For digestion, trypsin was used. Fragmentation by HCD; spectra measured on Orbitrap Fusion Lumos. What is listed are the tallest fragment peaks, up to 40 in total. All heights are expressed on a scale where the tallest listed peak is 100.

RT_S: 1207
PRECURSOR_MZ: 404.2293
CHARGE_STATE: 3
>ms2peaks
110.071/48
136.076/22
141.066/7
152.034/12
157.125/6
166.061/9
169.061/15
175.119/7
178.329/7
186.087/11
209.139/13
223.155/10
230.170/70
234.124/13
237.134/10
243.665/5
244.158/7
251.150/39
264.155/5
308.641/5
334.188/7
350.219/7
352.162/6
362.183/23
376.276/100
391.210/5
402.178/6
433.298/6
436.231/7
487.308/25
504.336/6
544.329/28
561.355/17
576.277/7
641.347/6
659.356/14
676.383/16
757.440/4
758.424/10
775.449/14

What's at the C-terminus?
Lysine, symbol K.

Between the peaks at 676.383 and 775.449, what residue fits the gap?
Taking the difference yields 99.066, in agreement with valine (V), residue mass 99.068.

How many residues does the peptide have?
The peptide is 9 residues long.

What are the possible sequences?
#1 GQLHVDGQK[TMT6plex]: 0.99

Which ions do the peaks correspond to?
110.071 imm(H), 169.061 b2-NH3, 186.087 b2, 209.139 int. HV-CO, 223.155 int. LH-CO, 230.170 tag ion, 237.134 int. HV, 244.158 y2-NH3++, 251.150 int. LH, 350.219 int. LHV, 352.162 int. HVD, 376.276 y1, 436.231 b4, 487.308 y2-NH3, 504.336 y2, 544.329 y3-NH3, 561.355 y3, 659.356 y4-NH3, 676.383 y4, 757.440 y5-H2O, 758.424 y5-NH3, 775.449 y5

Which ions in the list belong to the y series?
y1, y2, y3, y4 and y5.

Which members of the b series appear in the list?
b2 and b4.

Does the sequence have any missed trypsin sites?
The peptide contains none.

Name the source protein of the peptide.
Phosphoribosylformylglycinamidine synthase (PFAS, O15067), residues 237 to 245.